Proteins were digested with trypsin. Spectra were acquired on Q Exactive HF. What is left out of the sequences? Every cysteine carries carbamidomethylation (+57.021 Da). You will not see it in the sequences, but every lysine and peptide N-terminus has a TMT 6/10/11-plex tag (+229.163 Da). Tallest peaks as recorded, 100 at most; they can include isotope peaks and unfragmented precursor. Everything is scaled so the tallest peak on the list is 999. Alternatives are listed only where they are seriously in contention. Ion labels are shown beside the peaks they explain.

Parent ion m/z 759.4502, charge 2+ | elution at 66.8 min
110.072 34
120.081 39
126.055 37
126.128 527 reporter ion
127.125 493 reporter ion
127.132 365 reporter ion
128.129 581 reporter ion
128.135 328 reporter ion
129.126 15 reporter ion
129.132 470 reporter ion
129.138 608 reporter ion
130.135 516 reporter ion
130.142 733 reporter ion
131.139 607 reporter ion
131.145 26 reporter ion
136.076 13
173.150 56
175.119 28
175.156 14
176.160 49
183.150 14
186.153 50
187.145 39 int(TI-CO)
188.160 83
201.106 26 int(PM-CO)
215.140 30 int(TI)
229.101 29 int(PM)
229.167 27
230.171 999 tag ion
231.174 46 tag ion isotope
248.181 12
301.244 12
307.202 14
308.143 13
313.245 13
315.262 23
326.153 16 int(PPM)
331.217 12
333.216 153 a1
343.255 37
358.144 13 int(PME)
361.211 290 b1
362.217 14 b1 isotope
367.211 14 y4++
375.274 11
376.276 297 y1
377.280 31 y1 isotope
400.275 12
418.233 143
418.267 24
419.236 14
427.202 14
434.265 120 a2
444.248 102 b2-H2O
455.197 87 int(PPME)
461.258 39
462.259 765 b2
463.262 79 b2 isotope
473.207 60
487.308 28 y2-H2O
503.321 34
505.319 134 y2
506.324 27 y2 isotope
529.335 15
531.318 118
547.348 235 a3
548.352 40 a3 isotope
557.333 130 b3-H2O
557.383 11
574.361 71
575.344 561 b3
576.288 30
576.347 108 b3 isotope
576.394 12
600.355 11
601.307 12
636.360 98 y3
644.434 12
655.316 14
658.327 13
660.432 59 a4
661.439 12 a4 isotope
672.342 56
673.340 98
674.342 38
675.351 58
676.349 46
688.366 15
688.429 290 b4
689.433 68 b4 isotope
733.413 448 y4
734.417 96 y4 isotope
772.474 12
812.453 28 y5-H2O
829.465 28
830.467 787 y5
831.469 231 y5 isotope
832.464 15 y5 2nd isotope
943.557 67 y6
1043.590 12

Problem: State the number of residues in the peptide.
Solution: Peptide length = 9 residues.

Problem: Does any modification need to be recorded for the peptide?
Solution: Negative.

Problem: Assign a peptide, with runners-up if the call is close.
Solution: MTILPPMEK [99%]

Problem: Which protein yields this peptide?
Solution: Alanine aminotransferase 1 (Gpt, Q8QZR5), residues 468 to 476.

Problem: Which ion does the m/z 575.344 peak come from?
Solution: m/z 575.344 is labelled b3, which refers to the first 3 residues (MTI), charge 1+.

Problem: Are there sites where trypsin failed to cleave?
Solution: No missed cleavages.

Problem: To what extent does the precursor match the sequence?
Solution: Calc. m/z 759.4454, error +6.3 ppm.